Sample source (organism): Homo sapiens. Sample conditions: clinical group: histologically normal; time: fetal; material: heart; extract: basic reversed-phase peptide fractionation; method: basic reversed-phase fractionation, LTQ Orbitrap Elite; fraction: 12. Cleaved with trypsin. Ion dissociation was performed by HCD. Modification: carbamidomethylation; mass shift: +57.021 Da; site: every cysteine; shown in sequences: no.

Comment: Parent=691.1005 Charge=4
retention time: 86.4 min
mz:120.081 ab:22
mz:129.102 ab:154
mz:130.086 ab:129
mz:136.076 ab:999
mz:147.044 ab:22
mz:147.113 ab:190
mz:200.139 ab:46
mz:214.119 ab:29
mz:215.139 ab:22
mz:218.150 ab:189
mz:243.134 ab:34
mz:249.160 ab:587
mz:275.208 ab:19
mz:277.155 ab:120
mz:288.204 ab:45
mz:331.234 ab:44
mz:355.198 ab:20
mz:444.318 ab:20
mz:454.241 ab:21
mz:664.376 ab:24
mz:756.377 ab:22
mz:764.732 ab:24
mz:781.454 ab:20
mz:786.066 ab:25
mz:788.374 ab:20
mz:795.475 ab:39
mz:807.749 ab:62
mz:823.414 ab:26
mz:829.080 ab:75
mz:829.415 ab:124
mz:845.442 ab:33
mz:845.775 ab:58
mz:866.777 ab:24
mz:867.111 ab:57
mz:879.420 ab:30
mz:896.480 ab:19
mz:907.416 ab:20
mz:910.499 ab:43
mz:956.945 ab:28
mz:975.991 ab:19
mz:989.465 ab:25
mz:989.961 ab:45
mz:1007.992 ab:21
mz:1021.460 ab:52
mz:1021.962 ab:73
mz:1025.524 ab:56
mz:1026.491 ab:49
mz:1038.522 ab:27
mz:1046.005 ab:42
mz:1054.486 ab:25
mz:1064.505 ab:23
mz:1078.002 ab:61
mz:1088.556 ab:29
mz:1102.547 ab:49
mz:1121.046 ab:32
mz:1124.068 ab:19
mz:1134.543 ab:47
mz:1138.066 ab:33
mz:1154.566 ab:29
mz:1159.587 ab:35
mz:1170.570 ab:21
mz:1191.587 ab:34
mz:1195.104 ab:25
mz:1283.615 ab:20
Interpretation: YLESVRPLLDDEEYYRM(ox)ELLAK 0.90
Modified residues: oxidation on M17 | Chemical formula: C124H193N29O40S | Intensity explained: 66% | Protein match: Carnitine O-palmitoyltransferase 1, muscle isoform (CPT1B, Q92523) | Protein positions: 188-209 | Species: Homo sapiens | Observed mass: 2760.373 Da
Ion assignments: {"129.10": "y1-H2O", "130.09": "y1-NH3", "136.08": "immonium Y", "147.11": "y1", "200.14": "y2-H2O", "215.14": "internal-LE-CO", "218.15": "y2", "243.13": "internal-LE", "249.16": "a2", "277.16": "b2", "331.23": "y3", "444.32": "y4", "756.38": "y12-CH4SO^2+", "786.07": "y19^3+", "788.37": "y12^2+", "829.08": "y20^3+", "829.42": "y20^3+ isotope", "866.78": "y21^3+", "867.11": "y21^3+ isotope"}